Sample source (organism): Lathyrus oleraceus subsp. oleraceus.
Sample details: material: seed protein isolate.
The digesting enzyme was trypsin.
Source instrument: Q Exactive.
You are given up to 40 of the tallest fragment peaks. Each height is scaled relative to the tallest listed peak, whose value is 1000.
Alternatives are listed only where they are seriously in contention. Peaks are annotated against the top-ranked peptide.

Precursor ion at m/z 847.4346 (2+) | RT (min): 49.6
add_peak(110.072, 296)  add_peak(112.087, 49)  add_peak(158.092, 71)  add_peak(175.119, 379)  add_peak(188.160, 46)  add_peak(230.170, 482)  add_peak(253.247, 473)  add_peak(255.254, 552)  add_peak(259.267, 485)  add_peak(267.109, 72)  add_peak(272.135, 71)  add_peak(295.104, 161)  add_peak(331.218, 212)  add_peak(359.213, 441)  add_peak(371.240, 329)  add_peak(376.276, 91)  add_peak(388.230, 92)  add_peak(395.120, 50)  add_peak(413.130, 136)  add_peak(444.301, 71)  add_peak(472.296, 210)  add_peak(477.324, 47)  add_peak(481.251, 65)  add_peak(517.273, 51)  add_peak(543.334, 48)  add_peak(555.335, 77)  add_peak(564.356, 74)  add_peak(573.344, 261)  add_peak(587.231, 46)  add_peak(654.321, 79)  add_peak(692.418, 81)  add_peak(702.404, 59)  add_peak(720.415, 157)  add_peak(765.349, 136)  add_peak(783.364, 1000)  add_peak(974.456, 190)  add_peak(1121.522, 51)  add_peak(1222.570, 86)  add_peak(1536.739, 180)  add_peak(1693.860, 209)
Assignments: 175.119 = y1 +R; 388.230 = y3 +VN; 517.273 = y4 +E; 974.456 = y9; 1121.522 = y10 +F; 1222.570 = y11 +T; 359.213 = b1 +[TMT6plex]-E; 472.296 = b2 +L; 573.344 = b3 +T; 720.415 = b4 +F; 158.092 = y1-NH3; 272.135 = y2-NH3; 555.335 = b3-H2O; 702.404 = b4-H2O; 331.218 = a1; 444.301 = a2; 692.418 = a4; 1693.860 = precursor; 587.231 = PGSSQ[Deamidated]E internal; 112.087 = R-NH3 immonium; 230.170 = whole tag
Rank 1: [TMT6plex]-ELTFPGSSQ[Deamidated]EVNR
Certainty: 95%
Mods: a TMT 6/10/11-plex tag on the N-terminus and deamidation on Q9; Formula: C70[13C]4H117N18[15N]O26; Monoisotopic mass: 1692.8522 Da; Explained intensity: 44%; Bonds covered: 7 of 12; Measured neutral mass: 1692.855 Da